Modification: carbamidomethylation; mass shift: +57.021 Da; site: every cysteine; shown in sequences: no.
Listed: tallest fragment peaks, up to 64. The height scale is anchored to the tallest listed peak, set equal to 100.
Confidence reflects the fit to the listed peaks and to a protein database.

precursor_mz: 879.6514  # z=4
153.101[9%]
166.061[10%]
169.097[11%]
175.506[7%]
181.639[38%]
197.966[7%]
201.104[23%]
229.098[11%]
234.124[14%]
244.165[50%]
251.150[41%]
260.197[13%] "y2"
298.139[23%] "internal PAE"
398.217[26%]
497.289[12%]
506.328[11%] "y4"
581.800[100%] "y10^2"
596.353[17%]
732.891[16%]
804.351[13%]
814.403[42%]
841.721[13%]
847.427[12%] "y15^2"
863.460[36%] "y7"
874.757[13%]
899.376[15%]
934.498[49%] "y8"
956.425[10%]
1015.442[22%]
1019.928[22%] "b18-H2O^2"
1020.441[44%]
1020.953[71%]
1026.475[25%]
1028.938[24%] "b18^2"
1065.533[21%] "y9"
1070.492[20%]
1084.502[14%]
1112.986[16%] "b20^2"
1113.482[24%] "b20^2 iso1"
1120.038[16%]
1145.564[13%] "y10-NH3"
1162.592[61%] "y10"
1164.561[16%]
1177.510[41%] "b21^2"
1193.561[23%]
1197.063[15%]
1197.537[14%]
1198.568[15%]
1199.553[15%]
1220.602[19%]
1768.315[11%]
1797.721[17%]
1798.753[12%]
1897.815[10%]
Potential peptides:
1. ADSSYQYDGPIYHHSTSFPAEPMANNEFVLK, 90%
PTMs: none; Formula: C158H223N39O51S; Calculated monoisotopic mass: 3514.5776 Da; Explained intensity: 37%; Backbone bonds with an ion: 9 of 30; Protein's organism: Saccharomyces cerevisiae

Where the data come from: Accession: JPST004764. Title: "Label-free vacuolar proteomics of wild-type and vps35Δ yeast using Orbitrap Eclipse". Sample origin: Saccharomyces cerevisiae. Sample details: strain: BY4741; material: isolated vacuoles; genotype: vps35 deletion; time: stationary phase. Proteins were cut into peptides with trypsin. Fragmentation by HCD; spectra measured on Orbitrap Eclipse.